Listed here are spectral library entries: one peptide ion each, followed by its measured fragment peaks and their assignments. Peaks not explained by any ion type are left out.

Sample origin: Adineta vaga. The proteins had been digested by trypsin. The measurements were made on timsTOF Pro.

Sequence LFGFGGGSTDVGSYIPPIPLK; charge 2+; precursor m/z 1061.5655
318.182 [30] b3
357.251 [165] y3
567.381 [83] y5
579.293 [86] b6
618.301 [32] b7-18
664.441 [1000] y6
705.336 [40] b8-18
777.522 [52] y7
806.388 [40] b9-18
824.400 [60] b9
931.484 [189] y19^2
1005.015 [27] y20^2
1020.466 [23] b11-18
1027.615 [22] y9
1038.489 [110] b11
1052.551 [26] parent-18^2
1053.064 [48] parent-17^2
1084.640 [34] y10
1095.502 [39] b12
1440.686 [46] b15-18
1458.698 [54] b15
Probability: 0.99

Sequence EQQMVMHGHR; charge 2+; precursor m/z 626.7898
240.099 [120] b2-18
257.127 [38] int QQ
258.109 [94] b2
295.152 [16] y2-17
312.178 [66] y2
359.176 [22] int QMV
368.157 [333] b3-18
368.689 [45] y6^2
369.140 [73] b3-17
369.200 [346] y3
386.169 [252] b3
388.169 [20] int QQM
434.211 [55] y7^2
487.234 [19] int QQMV
489.212 [22] a4
489.233 [147] y4-17
489.727 [168] y8-17^2
498.238 [157] y8^2
500.184 [46] b4-17
506.260 [595] y4
517.209 [157] b4
553.757 [234] y9-17^2
562.267 [129] y9^2
598.267 [130] b5-18
616.278 [135] b5
617.784 [950] parent-18^2
620.273 [46] y5-17
637.301 [1000] y5
719.340 [50] y6-17
729.309 [31] b6-18
736.367 [674] y6
747.317 [36] b6
850.385 [58] y7-17
856.382 [47] a7
866.365 [57] b7-18
867.409 [615] y7
884.378 [90] b7
941.394 [44] b8
978.442 [129] y8-17
995.467 [532] y8
1050.463 [20] a9
1060.450 [32] b9-18
1078.457 [64] b9
Probability: 0.99

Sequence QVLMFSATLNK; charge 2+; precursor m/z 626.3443
200.139 [22] a2
228.135 [49] b2
244.132 [32] y2-17
251.122 [20] int MF-28
260.122 [17] int SAT
261.157 [98] y2
279.117 [20] int MF
323.208 [79] b3-18
324.193 [233] b3-17
329.182 [24] int TLN
341.219 [111] b3
373.211 [26] int SATL
374.242 [97] y3
444.268 [25] a4
447.234 [16] y8-18^2
454.247 [56] b4-18
455.230 [70] b4-17
456.241 [45] y8^2
472.261 [40] b4
475.290 [190] y4
479.237 [20] int LMFS
529.297 [17] y5-17
546.325 [165] y5
591.333 [16] a5
601.315 [54] b5-18
602.303 [55] b5-17
615.347 [60] y6-18
617.339 [601] parent-18^2
619.323 [16] b5
633.357 [552] y6
688.357 [24] b6-18
759.383 [68] b7-18
762.416 [48] y7-18
763.405 [54] y7-17
780.425 [1000] y7
860.433 [86] b8-18
878.442 [19] b8
893.449 [14] y8-18
894.431 [16] y8-17
911.468 [520] y8
973.523 [33] b9-18
1007.531 [45] y9-17
1024.550 [517] y9
1087.565 [21] b10-18
1088.547 [28] b10-17
1123.623 [32] y10
1124.623 [32] y10 M+1
Probability: 0.99

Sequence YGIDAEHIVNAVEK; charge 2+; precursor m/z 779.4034
229.119 [78] int ID
258.148 [358] y2-18
267.110 [83] int EH
276.154 [335] y2
334.175 [81] b3
338.146 [55] int AEH
357.180 [93] int GIDA
375.227 [159] y3
380.194 [73] int EHI
446.263 [196] y4
449.206 [766] b4
451.229 [73] int AEHI
464.265 [56] int HIVN
492.246 [117] a5
520.241 [211] b5
555.302 [301] y10^2
555.803 [379] y10^2 M+1
556.776 [143] b10^2
560.305 [549] y5
583.782 [76] b11-17^2
592.295 [355] b11^2
612.818 [836] y11^2
621.288 [121] a6
631.278 [55] b6-18
649.284 [364] b6
659.372 [1000] y6
669.356 [392] y12^2
697.872 [758] y13^2
758.348 [286] a7
770.394 [493] parent-18^2
772.460 [707] y7
786.339 [910] b7
871.434 [140] a8
872.435 [156] a8 M+1
892.499 [66] y8-17
899.426 [680] b8
909.514 [944] y8
998.492 [445] b9
1038.557 [299] y9
1109.598 [413] y10
1112.542 [181] b10
1183.574 [466] b11
1224.626 [385] y11
1282.639 [270] b12
Probability: 0.99

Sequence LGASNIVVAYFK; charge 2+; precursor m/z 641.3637
294.180 [93] y2
327.204 [60] int NIV
383.266 [51] int IVVA
415.229 [48] a5
426.199 [186] b5-17
426.273 [47] int NIVV
443.225 [66] b5
457.245 [161] y3
528.283 [432] y4
539.284 [141] b6-17
627.351 [615] y5
726.419 [1000] y6
839.503 [268] y7
953.549 [230] y8
1040.573 [193] y9
1168.635 [168] y11
1169.640 [210] y11 M+1
Probability: 0.99

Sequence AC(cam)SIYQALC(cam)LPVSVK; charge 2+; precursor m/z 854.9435
232.078 [89] b2
248.071 [43] int C(cam)S
284.162 [69] int PVS
301.098 [212] b3-18
319.108 [333] b3
333.217 [75] y3
404.197 [198] a4
414.181 [362] b4-18
432.190 [193] b4
470.246 [51] int C(cam)LPV
473.220 [39] int QALC(cam)
529.337 [1000] y5
549.304 [50] y10-17^2
567.258 [244] a5
577.245 [85] b5-18
595.255 [147] b5
639.353 [116] y11^2
642.419 [385] y6
695.318 [69] a6
705.308 [58] b6-18
723.318 [193] b6
730.895 [51] y13-17^2
776.342 [64] b7-18
794.352 [260] b7
802.447 [596] y7
879.437 [32] a8
907.426 [57] b8
915.535 [640] y8
986.570 [783] y9
1049.451 [32] b9-18
1067.464 [34] b9
1097.603 [92] y10-17
1114.632 [488] y10
1180.554 [75] b10
1277.693 [441] y11
Probability: 0.99